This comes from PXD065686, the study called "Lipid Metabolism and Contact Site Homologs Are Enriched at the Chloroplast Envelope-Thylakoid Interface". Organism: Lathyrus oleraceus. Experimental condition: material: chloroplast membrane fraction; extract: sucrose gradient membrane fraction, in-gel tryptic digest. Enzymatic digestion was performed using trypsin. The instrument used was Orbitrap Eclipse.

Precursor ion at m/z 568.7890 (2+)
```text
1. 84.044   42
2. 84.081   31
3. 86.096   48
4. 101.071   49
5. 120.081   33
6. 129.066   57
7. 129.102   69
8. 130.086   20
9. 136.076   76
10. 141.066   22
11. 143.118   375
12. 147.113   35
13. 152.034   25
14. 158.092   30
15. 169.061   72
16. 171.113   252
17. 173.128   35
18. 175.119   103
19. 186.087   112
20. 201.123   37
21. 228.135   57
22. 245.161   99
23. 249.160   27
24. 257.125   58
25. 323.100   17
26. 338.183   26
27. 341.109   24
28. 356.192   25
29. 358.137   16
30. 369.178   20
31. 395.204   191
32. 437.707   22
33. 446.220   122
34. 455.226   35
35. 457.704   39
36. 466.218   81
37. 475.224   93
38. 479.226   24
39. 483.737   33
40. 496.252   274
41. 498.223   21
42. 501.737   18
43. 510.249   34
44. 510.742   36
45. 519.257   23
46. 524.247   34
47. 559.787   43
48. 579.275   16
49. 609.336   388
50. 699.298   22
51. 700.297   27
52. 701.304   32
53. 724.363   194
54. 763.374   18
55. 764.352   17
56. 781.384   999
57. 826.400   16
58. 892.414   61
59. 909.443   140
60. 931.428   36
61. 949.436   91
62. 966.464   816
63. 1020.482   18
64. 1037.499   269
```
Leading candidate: VAGQGDLTGYR
Conf.: high
Mods: none; Formula: C48H77N15O17; Theoretical neutral mass: 1135.5622 Da; Error: +1.1 ppm; Matched intensity: 85%; Bond coverage: 10 of 10; From protein: Miro domain-containing protein (KIW84_032222, A0A9D4XTB1); Order not fixed by the main ion series: none
Peak annotations: y1 at 175.119; y2 at 338.183; y3 at 395.204; y4 at 496.252; y5 at 609.336; y6 at 724.363; y7 at 781.384; y8 at 909.443; y8 2+ at 455.226; y9 at 966.464; y9 2+ at 483.737; y10 at 1037.499; y10 2+ at 519.257; b2 at 171.113; b3 at 228.135; b4 at 356.192; y1-NH3 at 158.092; y4-NH3 at 479.226; y7-H2O at 763.374; y7-NH3 at 764.352; y8-NH3 at 892.414; y8-H2O 2+ at 446.220; y9-NH3 at 949.436; y9-NH3 2+ at 475.224; y10-NH3 at 1020.482; y10-H2O 2+ at 510.249; y10-NH3 2+ at 510.742; a2 at 143.118; prec-H2O 2+ at 559.787; int AG at 129.066; int GQ at 186.087; int AGQ at 257.125; int GQGD at 358.137; imm Q-NH3 at 84.044; imm L/I at 86.096; imm Q at 101.071; imm Y at 136.076